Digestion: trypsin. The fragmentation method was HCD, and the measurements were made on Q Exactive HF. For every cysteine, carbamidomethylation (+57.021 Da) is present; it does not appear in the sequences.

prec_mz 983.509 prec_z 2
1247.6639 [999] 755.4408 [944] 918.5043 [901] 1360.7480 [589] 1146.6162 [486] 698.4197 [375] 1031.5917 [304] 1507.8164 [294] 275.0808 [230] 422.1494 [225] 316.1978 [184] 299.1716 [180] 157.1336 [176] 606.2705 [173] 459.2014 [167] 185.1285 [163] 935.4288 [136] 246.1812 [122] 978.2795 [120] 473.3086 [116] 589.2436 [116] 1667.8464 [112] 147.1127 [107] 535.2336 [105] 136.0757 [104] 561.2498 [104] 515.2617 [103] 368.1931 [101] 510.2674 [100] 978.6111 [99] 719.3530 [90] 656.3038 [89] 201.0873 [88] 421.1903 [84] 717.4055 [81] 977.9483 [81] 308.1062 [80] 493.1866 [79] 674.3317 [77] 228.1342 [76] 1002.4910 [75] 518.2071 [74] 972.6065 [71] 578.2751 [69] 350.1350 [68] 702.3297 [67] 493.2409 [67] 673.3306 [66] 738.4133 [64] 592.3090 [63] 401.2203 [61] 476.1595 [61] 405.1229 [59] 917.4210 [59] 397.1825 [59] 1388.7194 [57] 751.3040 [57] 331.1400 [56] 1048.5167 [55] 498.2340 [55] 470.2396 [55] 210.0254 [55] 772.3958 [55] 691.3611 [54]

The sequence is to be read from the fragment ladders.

The precursor sits at m/z 983.509 with charge 2+, so the neutral mass is 1965.003 Da.

y ions, from the C-terminus, starting at water plus a proton (19.018):
y1 147.1127: +128.0949 = K
y2 246.1812: +99.0685 = V
y4 473.3086: +227.1274 = a gap consistent with A + R, or L/I + N, or Q + V
y6 698.4197: +225.1111 = a gap consistent with P + Q
y7 755.4408: +57.0211 = G
y8 918.5043: +163.0635 = Y
y9 1031.5917: +113.0874 = L/I
y10 1146.6162: +115.0245 = D
y11 1247.6639: +101.0477 = T
y12 1360.7480: +113.0841 = L/I
y13 1507.8164: +147.0684 = F
y14 1667.8464: +160.0300 = C(+57.02)
Delta (MH+ - last y): 298.16 = a gap of unknown composition

The b ions, taken from the N-terminus, build up from a proton (1.007):
b2 185.1285: +184.1212 = a gap consistent with A + L/I
b3 299.1716: +114.0431 = N
b4 459.2014: +160.0298 = C(+57.02)
b5 606.2705: +147.0691 = F
b6 719.3530: +113.0825 = L/I
b8 935.4288: +216.0758 = a gap consistent with D + T, or E + S
b9 1048.5167: +113.0879 = L/I

The steps fix [184.1212]NCFLTDLYG[225.1111][227.1274]VK, where a mass stands for residues that they leave open. L is written for L/I.

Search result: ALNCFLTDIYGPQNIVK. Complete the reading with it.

AL accounts for the 184.1212 gap (calc. 184.121).
PQ accounts for the 225.1111 gap (calc. 225.111).
NI accounts for the 227.1274 gap (calc. 227.127).
Peptide mass: 1965.003 Da (calculated).

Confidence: very high
Fragment assignments: y1+ = 147.11, y2+ = 246.18, y4+ = 473.31, y6+ = 698.42, y7+ = 755.44, y8+ = 918.50, y9+ = 1031.59, y10+ = 1146.62, y11+ = 1247.66, y12+ = 1360.75, y13+ = 1507.82, y14+ = 1667.85, b2+ = 185.13, b3+ = 299.17, b4+ = 459.20, b5+ = 606.27, b6+ = 719.35, b8+ = 935.43, b9+ = 1048.52, y7-NH3+ = 738.41, b5-NH3+ = 589.24, b6-NH3+ = 702.33, b8-H2O+ = 917.42, a2+ = 157.13, a5+ = 578.28, a6+ = 691.36, internal LN = 228.13, internal NC = 275.08, internal CF = 308.11, internal GPQN = 397.18, internal CFL = 421.19, internal NCF = 422.15, internal LNCF = 535.23, Imm-Y = 136.08